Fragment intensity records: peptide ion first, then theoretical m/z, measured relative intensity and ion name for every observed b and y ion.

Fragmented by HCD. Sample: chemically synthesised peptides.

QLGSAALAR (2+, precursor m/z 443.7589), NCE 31
175.12=19.4 <y1>;215.64=0.1 <y4(2+)>;242.15=9.0 <b2>;246.16=17.7 <y2>;251.16=1.8 <y5(2+)>;294.68=1.9 <y6(2+)>
299.17=2.0 <b3>;359.24=25.1 <y3>;386.20=0.9 <b4>;430.28=47.5 <y4>;501.31=39.0 <y5>;528.28=0.2 <b6>
588.35=14.4 <y6>;641.36=0.2 <b7>;645.37=100.0 <y7>;712.40=0.3 <b8>;758.45=9.1 <y8>

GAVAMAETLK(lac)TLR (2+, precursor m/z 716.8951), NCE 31
129.07=6.9 <b2>;175.12=26.9 <y1>;228.13=100.0 <b3>;288.20=6.7 <y2>;299.17=65.1 <b4>;389.25=23.9 <y3>
430.21=10.9 <b5>;501.25=5.1 <b6>;567.81=1.4 <y9(2+)>;589.37=24.7 <y4>;603.33=2.9 <y10(2+)>;630.29=3.4 <b7>
702.45=20.0 <y5>;731.34=0.2 <b8>;803.50=33.8 <y6>;932.54=59.2 <y7>;1003.58=82.9 <y8>;1044.54=1.6 <b10>
1134.62=66.2 <y9>;1205.66=39.0 <y10>;1304.72=0.6 <y11>;1375.76=0.8 <y12>

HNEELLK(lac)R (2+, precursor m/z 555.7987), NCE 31
175.12=35.0 <y1>;252.11=52.3 <b2>;375.24=4.6 <y2>;381.15=1.0 <b3>;430.25=7.2 <y6(2+)>;487.27=0.8 <y7(2+)>
488.32=18.2 <y3>;510.19=12.6 <b4>;601.40=9.4 <y4>;623.28=3.2 <b5>;730.45=16.2 <y5>;736.36=2.6 <b6>
859.49=55.6 <y6>;936.48=1.5 <b7>;973.53=100.0 <y7>

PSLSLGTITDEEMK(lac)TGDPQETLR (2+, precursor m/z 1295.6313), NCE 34
175.12=9.5 <y1>;185.09=7.5 <b2>;288.20=1.9 <y2>;298.18=6.5 <b3>;385.21=9.5 <b4>;389.25=4.8 <y3>
498.29=1.6 <b5>;518.29=1.6 <y4>;555.31=1.7 <b6>;656.36=2.7 <b7>;743.40=100.0 <y6>;915.45=8.5 <y8>
1016.50=10.7 <y9>;1018.48=1.6 <y17(2+)>;1216.62=8.1 <y10>;1347.66=6.5 <y11>;1476.70=2.7 <y12>;1605.74=6.5 <y13>
1821.82=8.5 <y15>

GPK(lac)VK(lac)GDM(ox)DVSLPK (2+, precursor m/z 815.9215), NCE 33
147.11=44.4 <y1>;155.08=7.1 <b2>;244.17=63.3 <y2>;355.20=100.0 <b3>;357.25=6.5 <y3>;403.21=5.7 <y7(2+)>
444.28=11.4 <y4>;454.27=20.1 <b4>;543.35=5.4 <y5>;654.38=7.0 <b5>;787.41=17.3 <y13(2+)>;805.41=6.0 <y7>
977.46=13.1 <y9>;1177.58=12.7 <y10>;1276.65=6.9 <y11>

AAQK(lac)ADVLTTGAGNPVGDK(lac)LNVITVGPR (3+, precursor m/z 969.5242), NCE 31
143.08=13.1 <b2>;175.12=12.5 <y1>;271.14=14.9 <b3>;272.17=20.3 <y2>;329.19=100.0 <y3>;428.26=18.1 <y8(2+)>
428.26=18.1 <y4>;435.24=6.8 <b8(2+)>;471.26=36.8 <b4>;529.31=77.0 <y5>;542.29=21.9 <b5>;600.32=9.8 <b12(2+)>
628.83=3.2 <b13(2+)>;642.39=56.1 <y6>;657.32=26.4 <b6>;734.38=3.7 <b15(2+)>;741.46=16.1 <y7>;756.39=36.1 <b7>
768.94=46.3 <y14(2+)>;855.50=62.7 <y8>;869.47=24.3 <b8>;968.59=46.0 <y9>;969.03=3.3 <y19(2+)>;969.99=15.2 <b19(2+)>
1019.55=1.9 <y20(2+)>;1071.57=3.6 <b10>;1083.56=1.8 <b21(2+)>;1128.59=20.9 <b11>;1168.70=14.4 <y10>;1189.63=1.4 <b23(2+)>
1199.63=3.9 <b12>;1256.65=1.6 <b13>;1283.73=11.6 <y11>;1289.69=0.5 <b25(2+)>;1318.72=1.2 <y25(2+)>;1340.75=80.3 <y12>
1366.73=1.0 <b27(2+)>;1370.69=4.4 <b14>;1439.82=9.0 <y13>;1536.87=26.8 <y14>;1650.92=2.0 <y15>;1707.94=0.5 <y16>
1738.86=1.5 <b18>;1937.05=0.3 <y19>